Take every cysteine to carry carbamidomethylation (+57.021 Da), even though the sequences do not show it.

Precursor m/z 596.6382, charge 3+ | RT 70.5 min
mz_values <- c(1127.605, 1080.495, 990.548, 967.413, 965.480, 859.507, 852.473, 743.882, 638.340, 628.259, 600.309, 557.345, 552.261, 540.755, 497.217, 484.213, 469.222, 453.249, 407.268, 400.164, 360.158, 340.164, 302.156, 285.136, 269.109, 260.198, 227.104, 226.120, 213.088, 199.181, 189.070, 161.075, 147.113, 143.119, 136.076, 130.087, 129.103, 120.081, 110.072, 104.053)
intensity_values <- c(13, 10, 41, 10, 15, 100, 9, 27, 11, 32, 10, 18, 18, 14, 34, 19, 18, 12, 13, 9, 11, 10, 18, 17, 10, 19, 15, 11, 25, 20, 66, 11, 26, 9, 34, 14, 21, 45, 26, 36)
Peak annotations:
147.11: y1
260.20: y2
407.27: y3
859.51: y7
990.55: y8
1127.61: y9
743.88: y12(2+)
189.07: b2
302.16: b3
129.10: y1-H2O
130.09: y1-NH3
161.08: a2
213.09: internal-PD
226.12: internal-PQ
269.11: internal-HM
285.14: internal-FH
340.16: internal-PQN
360.16: internal-PDF
400.16: internal-DFH
453.25: internal-PQNL
497.22: internal-PDFH
628.26: internal-PDFHM
104.05: immonium M
110.07: immonium H
120.08: immonium F
Putative peptide: MGLPDFHMPQNLFLK
Confidence: very high, 99%
Other candidates: n/a
PTMs: none | Error: +1.6 ppm | Matched intensity: 74% | Bond coverage: 8 of 14 | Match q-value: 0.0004 | From protein: Apolipoprotein B-100 isoform X1 (APOB, A0A6J2FF83) | Residues: 1294-1308 | Species: Zalophus californianus | Residues the ladder does not order: M1-G2, P4-F6, P9-L12

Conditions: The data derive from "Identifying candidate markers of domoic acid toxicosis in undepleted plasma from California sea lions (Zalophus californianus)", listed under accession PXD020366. Taxonomy: Zalophus californianus. Recorded for this sample: material: plasma, undepleted. enzyme=trypsin. Data were collected on Orbitrap Fusion Lumos.